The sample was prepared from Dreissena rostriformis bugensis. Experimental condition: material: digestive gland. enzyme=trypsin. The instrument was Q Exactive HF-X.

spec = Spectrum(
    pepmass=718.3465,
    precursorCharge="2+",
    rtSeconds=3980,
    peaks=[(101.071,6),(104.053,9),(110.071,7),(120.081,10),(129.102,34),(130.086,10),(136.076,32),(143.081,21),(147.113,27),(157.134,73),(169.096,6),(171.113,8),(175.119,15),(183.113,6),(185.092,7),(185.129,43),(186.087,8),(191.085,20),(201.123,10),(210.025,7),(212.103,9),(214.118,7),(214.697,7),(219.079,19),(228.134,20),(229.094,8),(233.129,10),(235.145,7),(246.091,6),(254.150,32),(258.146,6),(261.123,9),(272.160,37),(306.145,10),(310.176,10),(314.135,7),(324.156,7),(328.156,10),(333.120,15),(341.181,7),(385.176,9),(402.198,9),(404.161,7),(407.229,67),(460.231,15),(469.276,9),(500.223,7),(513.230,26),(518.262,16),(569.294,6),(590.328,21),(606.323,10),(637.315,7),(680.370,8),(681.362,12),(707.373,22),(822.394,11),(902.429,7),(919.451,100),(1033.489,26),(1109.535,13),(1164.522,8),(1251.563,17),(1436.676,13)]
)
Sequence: AISMNPDTAQPYK (prob. 0.99)
Mods: none
Molecular formula: C62H98N16O21S
Precursor mass error: -2.0 ppm
Cleavages seen: 10 of 12
Protein match: STI1 domain-containing protein (DPMN_115484, A0A9D4QSI4)
Observed mass: 1434.678 Da
Peaks accounted for:
* 101.071 = Q immonium
* 104.053 = M immonium
* 129.102 = y1-H2O
* 130.086 = y1-NH3
* 136.076 = Y immonium
* 147.113 = y1
* 157.134 = a2
* 183.113 = internal IS-H2O
* 185.129 = b2
* 191.085 = internal SM-CO
* 201.123 = internal IS
* 212.103 = internal NP
* 219.079 = internal SM
* 233.129 = internal PY-CO
* 246.091 = internal MN
* 254.150 = b3-H2O
* 261.123 = internal PY
* 272.160 = b3
* 310.176 = y2
* 314.135 = internal PDT
* 333.120 = internal SMN
* 407.229 = y3
* 460.231 = y8 2+
* 500.223 = b5-NH3
* 513.230 = internal PDTAQ
* 518.262 = y4-NH3
* 606.323 = y5
* 707.373 = y6
* 822.394 = y7
* 902.429 = y8-NH3
* 919.451 = y8
* 1033.489 = y9
* 1164.522 = y10
* 1251.563 = y11